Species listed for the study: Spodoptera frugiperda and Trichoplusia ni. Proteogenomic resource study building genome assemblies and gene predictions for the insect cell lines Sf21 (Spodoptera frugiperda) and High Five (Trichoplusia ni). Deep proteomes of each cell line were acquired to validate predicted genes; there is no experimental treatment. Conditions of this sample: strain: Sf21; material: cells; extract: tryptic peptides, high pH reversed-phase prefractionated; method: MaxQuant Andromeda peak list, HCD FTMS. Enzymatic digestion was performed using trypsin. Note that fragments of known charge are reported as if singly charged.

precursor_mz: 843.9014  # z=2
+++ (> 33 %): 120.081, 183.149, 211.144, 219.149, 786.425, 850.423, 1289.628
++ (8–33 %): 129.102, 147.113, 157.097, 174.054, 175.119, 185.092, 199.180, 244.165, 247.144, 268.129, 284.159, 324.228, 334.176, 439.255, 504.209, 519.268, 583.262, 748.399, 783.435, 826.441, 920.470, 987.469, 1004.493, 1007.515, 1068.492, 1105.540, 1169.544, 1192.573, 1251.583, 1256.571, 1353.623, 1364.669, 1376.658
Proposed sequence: FVSPSTW[Dioxidation]PGINFM[Oxidation]R (0.85)
Formula: C77H111N19O22S
Calculated monoisotopic mass: 1685.7872 Da
Cleavages seen: 8 of 13
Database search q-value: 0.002
Neutral mass: 1685.788 Da
Order taken from the database: F1-V2, P8-I10, N11-M13
Labelled peaks: 120.081 imm. F | 175.119 y1 | 219.149 a2 | 247.144 b2 | 284.159 VSP internal | 334.176 b3 | 504.209 PSTW[Dioxidation] internal | 519.268 y4-CH4SO | 583.262 y4 | 786.425 y7-CH4SO | 850.423 y7 | 1004.493 y8-CH4SO | 1068.492 y8 | 1105.540 y9-CH4SO | 1169.544 y9 | 1192.573 y10-CH4SO | 1256.571 y10 | 1289.628 y11-CH4SO | 1353.623 y11 | 1376.658 y12-CH4SO